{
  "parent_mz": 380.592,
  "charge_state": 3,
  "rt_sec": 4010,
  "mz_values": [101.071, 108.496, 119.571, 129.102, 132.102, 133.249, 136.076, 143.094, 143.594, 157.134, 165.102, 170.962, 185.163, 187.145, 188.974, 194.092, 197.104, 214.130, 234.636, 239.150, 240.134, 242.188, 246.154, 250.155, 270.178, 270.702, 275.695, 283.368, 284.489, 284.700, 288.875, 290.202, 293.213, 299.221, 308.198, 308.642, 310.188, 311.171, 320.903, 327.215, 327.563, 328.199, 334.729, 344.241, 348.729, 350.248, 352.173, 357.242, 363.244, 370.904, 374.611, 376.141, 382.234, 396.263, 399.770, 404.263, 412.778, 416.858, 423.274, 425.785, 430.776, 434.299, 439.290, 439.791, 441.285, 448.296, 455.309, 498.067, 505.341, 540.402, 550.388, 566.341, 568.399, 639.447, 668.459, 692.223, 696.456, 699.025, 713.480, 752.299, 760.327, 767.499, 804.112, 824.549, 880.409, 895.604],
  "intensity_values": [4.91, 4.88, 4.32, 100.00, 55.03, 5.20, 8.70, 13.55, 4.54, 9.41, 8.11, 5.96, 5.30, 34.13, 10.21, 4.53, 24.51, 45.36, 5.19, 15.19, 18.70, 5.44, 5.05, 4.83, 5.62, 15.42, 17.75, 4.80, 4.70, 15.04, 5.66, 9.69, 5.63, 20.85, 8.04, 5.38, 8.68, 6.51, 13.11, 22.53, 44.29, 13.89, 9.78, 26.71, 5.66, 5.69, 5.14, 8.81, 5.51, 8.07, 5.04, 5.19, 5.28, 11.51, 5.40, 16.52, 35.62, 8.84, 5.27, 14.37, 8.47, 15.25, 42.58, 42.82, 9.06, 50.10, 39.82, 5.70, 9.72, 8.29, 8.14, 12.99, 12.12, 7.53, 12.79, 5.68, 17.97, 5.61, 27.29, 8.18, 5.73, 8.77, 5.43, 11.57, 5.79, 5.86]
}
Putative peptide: GRIKLQKALL - 0.99
Modifications: none; Formula: C52H98N16O12; Calculated monoisotopic mass: 1138.7550 Da; Share of listed intensity explained: 45%; Cleavages seen: 8 of 9; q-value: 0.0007; Protein: Protein AATF (AATF, Q9NY61); Protein positions: 240-249; Protein's organism: Homo sapiens; Precursor neutral mass: 1138.754 Da
Peak labels:
132.10 y1
214.13 b2
327.22 b3
455.31 b4
568.40 b5
284.70 b5²⁺
696.46 b6
348.73 b6²⁺
824.55 b7
412.78 b7²⁺
448.30 b8²⁺
197.10 b2-NH3
310.19 b3-NH3
550.39 b5-H2O
275.70 b5-H2O²⁺
404.26 b7-NH3²⁺
439.29 b8-H2O²⁺
299.22 a3
540.40 a5
668.46 a6
242.19 IK internal
328.20 QKA internal
441.29 LQKA internal
101.07 imm Q
439.79 b8-H2O²⁺ isotope

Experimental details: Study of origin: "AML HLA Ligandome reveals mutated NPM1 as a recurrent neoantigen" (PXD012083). Biological source: Homo sapiens. The study profiles HLA class I and class II (HLA-DR) ligandomes of primary acute myeloid leukemia tumor samples and two AML cell lines to look for endogenous neoantigens from recurrent shared mutations such as NPM1. Thirteen patient PBMC samples were each measured three times with complementary acquisition methods on an Orbitrap Elite, and the cell lines were measured on a Fusion Lumos. Experimental condition: material: peripheral blood mononuclear cells; clinical group: acute myeloid leukemia; extract: HLA-bound peptides (immunoprecipitation). Digestion protocol: none (no protease). The fragmentation method was HCD.